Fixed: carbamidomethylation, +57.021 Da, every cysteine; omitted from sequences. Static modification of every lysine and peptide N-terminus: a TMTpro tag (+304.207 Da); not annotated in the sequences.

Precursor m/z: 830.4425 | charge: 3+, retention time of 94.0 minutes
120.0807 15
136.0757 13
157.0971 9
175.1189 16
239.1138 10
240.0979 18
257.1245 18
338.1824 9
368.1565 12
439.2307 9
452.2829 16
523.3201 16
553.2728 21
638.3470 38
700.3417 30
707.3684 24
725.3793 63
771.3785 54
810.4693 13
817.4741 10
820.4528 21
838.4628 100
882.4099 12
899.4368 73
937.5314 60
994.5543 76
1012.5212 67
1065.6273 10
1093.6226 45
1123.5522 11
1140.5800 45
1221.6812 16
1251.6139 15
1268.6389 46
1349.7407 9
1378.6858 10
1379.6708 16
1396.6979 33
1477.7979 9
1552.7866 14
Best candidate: FAN[+0.9840]SLVGVQQQLQAFNTYR 99%
Mods: deamidation on N3 | Elemental formula: C106[13C]7H174N28[15N]2O33 | Theoretical neutral mass: 2488.3035 Da | Matched intensity: 95% | Source protein: Spectrin beta chain (Sptbn1, A6JQC5) | Protein positions: 330-348 | Taxon: Rattus norvegicus | Precursor neutral mass: 2488.306 Da | Order taken from the database: none
Fragment matches: 175.1189 (y1 +R), 338.1824 (y2 +Y), 439.2307 (y3 +T), 553.2728 (y4 +N), 700.3417 (y5 +F), 771.3785 (y6 +A), 899.4368 (y7 +Q), 1012.5212 (y8 +L), 1140.5800 (y9 +Q), 1268.6389 (y10 +Q), 1396.6979 (y11 +Q), 1552.7866 (y13 +GV), 452.2829 (b1 +F), 523.3201 (b2 +A), 638.3470 (b3 +N[+0.9840]), 725.3793 (b4 +S), 838.4628 (b5 +L), 937.5314 (b6 +V), 994.5543 (b7 +G), 1093.6226 (b8 +V), 1221.6812 (b9 +Q), 1349.7407 (b10 +Q), 1477.7979 (b11 +Q), 882.4099 (y7-17), 1123.5522 (y9-17), 1251.6139 (y10-17), 1378.6858 (y11-18), 1379.6708 (y11-17), 707.3684 (b4-18), 820.4528 (b5-18), 810.4693 (a5), 1065.6273 (a8), 157.0971 (internal VG), 257.1245 (internal QQ), 120.0807 (Imm-F), 136.0757 (Imm-Y)

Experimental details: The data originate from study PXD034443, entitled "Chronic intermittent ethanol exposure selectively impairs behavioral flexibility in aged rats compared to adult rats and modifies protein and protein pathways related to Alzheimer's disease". Species of origin: Rattus norvegicus. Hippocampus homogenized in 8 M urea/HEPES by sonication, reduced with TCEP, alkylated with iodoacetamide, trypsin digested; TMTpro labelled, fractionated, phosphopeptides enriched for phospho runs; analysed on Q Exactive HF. The sample: material: hippocampus; time: young adult (8 weeks old at start); tmt mix: ethanol gavage and water gavage rats; fraction: 12. The protease used was trypsin. Data acquired on Q Exactive HF.